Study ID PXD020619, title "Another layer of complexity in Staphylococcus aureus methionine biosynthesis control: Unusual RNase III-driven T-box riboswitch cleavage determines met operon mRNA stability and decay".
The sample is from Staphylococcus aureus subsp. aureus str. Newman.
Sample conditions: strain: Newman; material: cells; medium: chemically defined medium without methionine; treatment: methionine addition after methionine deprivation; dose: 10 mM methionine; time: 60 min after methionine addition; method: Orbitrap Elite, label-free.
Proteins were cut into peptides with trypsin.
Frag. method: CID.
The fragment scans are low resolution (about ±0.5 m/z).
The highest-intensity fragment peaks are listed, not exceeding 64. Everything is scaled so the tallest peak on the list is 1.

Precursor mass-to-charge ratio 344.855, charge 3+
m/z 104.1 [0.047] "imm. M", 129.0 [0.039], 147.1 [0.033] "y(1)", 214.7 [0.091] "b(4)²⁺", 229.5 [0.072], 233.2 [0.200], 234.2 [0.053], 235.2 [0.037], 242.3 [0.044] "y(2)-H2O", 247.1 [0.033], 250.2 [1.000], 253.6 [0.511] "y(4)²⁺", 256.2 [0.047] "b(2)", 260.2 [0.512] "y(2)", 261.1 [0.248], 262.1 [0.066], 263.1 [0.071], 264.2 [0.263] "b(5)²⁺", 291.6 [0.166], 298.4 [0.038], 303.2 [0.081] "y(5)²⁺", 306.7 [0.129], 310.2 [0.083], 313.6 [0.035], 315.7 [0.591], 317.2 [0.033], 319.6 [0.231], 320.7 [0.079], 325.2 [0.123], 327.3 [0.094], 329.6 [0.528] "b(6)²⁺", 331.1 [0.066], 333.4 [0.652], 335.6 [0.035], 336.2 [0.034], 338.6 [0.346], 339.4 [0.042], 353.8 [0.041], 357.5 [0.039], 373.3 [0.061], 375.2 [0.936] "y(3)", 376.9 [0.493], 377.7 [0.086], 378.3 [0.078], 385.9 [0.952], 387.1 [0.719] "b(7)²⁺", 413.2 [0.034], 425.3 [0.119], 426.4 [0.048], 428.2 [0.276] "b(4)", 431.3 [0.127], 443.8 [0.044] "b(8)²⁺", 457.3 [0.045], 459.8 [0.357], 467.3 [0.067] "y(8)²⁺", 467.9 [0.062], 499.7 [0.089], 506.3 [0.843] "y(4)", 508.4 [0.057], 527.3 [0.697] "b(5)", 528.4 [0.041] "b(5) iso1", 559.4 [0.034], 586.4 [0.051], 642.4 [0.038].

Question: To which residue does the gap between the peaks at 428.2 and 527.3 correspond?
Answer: Peak-to-peak difference 99.1; matches valine (V), residue mass 99.1.

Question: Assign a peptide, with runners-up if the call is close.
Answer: VRGDVMDLK (99%)

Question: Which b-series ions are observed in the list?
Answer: b2, b4, b5, b6, b7 and b8.